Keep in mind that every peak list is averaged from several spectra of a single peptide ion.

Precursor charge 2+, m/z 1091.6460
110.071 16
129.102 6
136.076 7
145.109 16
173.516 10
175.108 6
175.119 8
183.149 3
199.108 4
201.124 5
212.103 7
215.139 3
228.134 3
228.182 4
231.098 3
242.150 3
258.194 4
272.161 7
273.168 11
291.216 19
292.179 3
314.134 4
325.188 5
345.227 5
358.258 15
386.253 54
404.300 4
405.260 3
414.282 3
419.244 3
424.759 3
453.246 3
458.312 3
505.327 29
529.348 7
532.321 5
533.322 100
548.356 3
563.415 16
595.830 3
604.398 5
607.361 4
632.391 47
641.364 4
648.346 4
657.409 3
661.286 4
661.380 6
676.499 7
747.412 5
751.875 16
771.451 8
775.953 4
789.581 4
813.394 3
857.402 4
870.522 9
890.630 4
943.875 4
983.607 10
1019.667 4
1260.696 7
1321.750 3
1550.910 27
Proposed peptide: [iTRAQ4plex]-GALFVPESAFETLIK[iTRAQ4plex]K[iTRAQ4plex]
Confidence in the match: almost certain, 99%
Other possibilities: nothing close
Mods: an iTRAQ 4-plex tag on the N-terminus, an iTRAQ 4-plex tag on K15 and an iTRAQ 4-plex tag on K16 | Molecular formula: C95[13C]9H168N21[15N]3O26 | Matched intensity: 61% | Bonds covered: 10 of 15 | Order not shown by the fragments: G1-A2, P6-F10
Annotation:
110.071 16 unknown
129.102 6 unknown
136.076 7 unknown
145.109 16 tag ion
173.516 10 unknown
175.108 6 unknown
175.119 8 unknown
183.149 3 unknown
199.108 4 unknown
201.124 5 unknown
212.103 7 unknown
215.139 3 int(TL)
228.134 3 unknown
228.182 4 unknown
231.098 3 int(ET)
242.150 3 unknown
258.194 4 unknown
272.161 7 unknown
273.168 11 b2
291.216 19 y1
292.179 3 unknown
314.134 4 int(PES)
325.188 5 unknown
345.227 5 unknown
358.258 15 a3
386.253 54 b3
404.300 4 unknown
405.260 3 unknown
414.282 3 unknown
419.244 3 unknown
424.759 3 unknown
453.246 3 unknown
458.312 3 unknown
505.327 29 a4
529.348 7 unknown
532.321 5 unknown
533.322 100 b4
548.356 3 unknown
563.415 16 y2
595.830 3 unknown
604.398 5 a5
607.361 4 unknown
632.391 47 b5
641.364 4 unknown
648.346 4 unknown
657.409 3 unknown
661.286 4 int(PESAFE)
661.380 6 unknown
676.499 7 y3
747.412 5 unknown
751.875 16 unknown
771.451 8 unknown
775.953 4 y11^2
789.581 4 y4
813.394 3 unknown
857.402 4 unknown
870.522 9 unknown
890.630 4 y5
943.875 4 unknown
983.607 10 unknown
1019.667 4 y6
1260.696 7 unknown
1321.750 3 unknown
1550.910 27 y11

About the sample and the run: This sample is of Plasmodium falciparum origin. MS/MS fragmentation: HCD.